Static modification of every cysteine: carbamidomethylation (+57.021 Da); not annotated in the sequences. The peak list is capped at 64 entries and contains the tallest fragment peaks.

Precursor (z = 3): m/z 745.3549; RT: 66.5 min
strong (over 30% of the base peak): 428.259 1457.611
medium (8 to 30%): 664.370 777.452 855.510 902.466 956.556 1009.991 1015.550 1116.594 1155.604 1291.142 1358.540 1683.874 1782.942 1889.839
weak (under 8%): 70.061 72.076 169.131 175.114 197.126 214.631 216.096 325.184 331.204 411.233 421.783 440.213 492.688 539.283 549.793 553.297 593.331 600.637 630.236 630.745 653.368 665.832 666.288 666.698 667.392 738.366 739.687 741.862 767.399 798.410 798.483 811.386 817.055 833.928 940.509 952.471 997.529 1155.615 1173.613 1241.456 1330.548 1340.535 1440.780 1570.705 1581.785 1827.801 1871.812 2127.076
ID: SQDTAVGDGTTTSVVLAGEFLK + a calcium ion in place of two protons (+37.947 Da) (site open)
P(correct): 40%
Precursor neutral mass: 2233.043 Da
Assigned peaks: 593.331 = y5, 664.370 = y6, 777.452 = y7, 952.471 = y19^2, 1009.991 = y20^2, 216.096 = b2, 1358.540 = b14, 1457.611 = b15, 1570.705 = b16, 1827.801 = b19, 1241.456 = b13-H2O, 1340.535 = b14-H2O, 1330.548 = a14, 739.687 = prec-NH3^3

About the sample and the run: This one is from Cuniculiplasma divulgatum. The sample: strain: S5 (JCM 30642T); material: cells; medium: modified DSMZ medium 88. Digestion: trypsin.